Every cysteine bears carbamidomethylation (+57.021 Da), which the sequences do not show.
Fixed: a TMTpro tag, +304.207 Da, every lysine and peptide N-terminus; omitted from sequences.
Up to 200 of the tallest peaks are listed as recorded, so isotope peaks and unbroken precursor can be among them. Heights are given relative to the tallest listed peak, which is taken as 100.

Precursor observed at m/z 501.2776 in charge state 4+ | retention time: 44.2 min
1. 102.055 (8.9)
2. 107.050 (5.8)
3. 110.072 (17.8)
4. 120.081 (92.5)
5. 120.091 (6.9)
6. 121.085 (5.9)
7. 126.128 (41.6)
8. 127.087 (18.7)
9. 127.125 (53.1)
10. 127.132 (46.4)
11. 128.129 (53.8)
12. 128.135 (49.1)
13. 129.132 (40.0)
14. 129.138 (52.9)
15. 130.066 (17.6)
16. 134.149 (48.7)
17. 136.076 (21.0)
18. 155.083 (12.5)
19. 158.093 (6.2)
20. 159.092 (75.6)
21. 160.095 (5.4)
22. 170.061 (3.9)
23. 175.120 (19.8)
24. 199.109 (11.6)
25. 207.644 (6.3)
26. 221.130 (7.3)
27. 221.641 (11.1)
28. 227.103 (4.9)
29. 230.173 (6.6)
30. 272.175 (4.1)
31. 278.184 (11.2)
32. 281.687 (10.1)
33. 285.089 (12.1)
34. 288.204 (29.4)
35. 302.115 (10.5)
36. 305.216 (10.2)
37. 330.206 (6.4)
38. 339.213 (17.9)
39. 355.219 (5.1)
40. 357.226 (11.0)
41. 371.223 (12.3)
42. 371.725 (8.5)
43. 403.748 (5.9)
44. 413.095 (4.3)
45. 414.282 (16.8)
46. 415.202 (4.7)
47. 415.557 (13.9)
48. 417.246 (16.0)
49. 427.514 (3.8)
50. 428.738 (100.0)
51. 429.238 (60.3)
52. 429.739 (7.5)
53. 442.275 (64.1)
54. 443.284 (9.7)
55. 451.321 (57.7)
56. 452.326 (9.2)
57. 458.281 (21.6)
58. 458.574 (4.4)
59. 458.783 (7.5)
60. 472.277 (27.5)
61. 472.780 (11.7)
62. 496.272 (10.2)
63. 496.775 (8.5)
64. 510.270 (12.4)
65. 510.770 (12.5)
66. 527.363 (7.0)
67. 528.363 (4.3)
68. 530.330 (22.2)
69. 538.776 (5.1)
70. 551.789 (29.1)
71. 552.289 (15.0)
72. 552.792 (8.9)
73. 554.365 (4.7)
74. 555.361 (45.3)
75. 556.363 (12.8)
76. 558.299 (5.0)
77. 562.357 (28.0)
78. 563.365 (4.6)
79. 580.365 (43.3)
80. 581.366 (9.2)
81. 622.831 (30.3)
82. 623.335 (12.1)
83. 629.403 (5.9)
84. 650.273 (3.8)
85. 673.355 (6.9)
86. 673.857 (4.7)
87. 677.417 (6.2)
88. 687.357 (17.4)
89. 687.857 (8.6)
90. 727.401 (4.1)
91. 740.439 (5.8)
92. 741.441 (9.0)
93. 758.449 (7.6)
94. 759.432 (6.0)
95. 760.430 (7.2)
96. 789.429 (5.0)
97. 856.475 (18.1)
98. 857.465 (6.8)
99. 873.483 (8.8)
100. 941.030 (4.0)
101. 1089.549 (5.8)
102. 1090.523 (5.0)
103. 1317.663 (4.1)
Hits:
1. TRFPHWDEVLELR	near certain, 99%
Mods: only the fixed ones; Elemental formula: C86[13C]7H141N23[15N]2O24; Precursor mass error: +2.8 ppm; Explained intensity: 49%; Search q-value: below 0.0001; From protein: RasGAP-activating-like protein 1 (Rasal1, Q9Z268)
Fragment matches: y1+ (175.120), y2+ (288.204), y3+ (417.246), y4+ (530.330), y5+ (629.403), y6+ (758.449), y7+ (873.483), b2+ (562.357), b2++ (281.687), b3++ (355.219), b4++ (403.748), b5++ (472.277), b7++ (622.831), b7+++ (415.557), b8++ (687.357), b8+++ (458.574), y1-NH3+ (158.093), y6-H2O+ (740.439), imm(E) (102.055), imm(H) (110.072), imm(F) (120.081), imm(W) (159.092), tag ion (305.216), reporter (126.128), reporter (127.125), reporter (127.132), reporter (128.129), reporter (128.135), reporter (129.132), reporter (129.138), reporter (134.149), imm(F) 13C (121.085), imm(W) 13C (160.095), b5++ 13C (472.780), b2+ 13C (563.365), b7++ 13C (623.335), b8++ 13C (687.857)

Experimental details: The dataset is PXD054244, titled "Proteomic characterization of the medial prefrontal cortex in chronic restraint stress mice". Origin (species): Mus musculus. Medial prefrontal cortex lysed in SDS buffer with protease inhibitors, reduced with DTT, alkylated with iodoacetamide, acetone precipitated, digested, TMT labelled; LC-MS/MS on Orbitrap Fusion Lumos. Conditions of this sample: material: medial prefrontal cortex. Digested with trypsin. The mass spectrometer used for acquisition was Orbitrap Fusion Lumos.